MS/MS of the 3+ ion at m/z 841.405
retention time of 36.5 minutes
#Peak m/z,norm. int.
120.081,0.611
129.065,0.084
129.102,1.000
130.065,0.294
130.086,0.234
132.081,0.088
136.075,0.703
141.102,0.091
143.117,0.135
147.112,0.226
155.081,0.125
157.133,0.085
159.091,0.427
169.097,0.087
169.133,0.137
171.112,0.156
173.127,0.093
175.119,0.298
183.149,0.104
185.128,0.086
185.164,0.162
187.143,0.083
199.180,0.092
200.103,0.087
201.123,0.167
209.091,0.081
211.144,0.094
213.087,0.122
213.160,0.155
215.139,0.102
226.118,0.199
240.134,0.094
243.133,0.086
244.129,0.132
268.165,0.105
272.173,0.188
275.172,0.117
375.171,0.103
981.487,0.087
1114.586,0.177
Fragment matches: 129.102 [y1-H2O], 136.075 [imm. Y], 159.091 [imm. W], 130.086 [y1-NH3], 147.112 [y1], 226.118 [b2-H2O], 1114.586 [y11], 201.123 [y2-NH3], 244.129 [b2], 275.172 [y3], 375.171 [b3], 200.103 [AGA internal]
Call: DKMYGIWWAGAEPDVKDVADGAK
Assignment confidence: weak, 60%
Measured neutral mass: 2521.193 Da

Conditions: Sample conditions: organism: polyphosphate accumulating organism enrichment (Ca. Accumulibacter, Dechloromonas); material: extracellular polymeric substances of enrichment biomass; treatment: 13C-acetate labelling; medium: mineral medium with acetate and yeast extract; setting: anaerobic-aerobic sequencing batch reactor, end of aerobic phase; extract: alkaline EPS extraction (0.1 M NaOH, 80 °C). The digest was prepared with trypsin. Spectra were acquired by HCD fragmentation; the instrument was Q Exactive.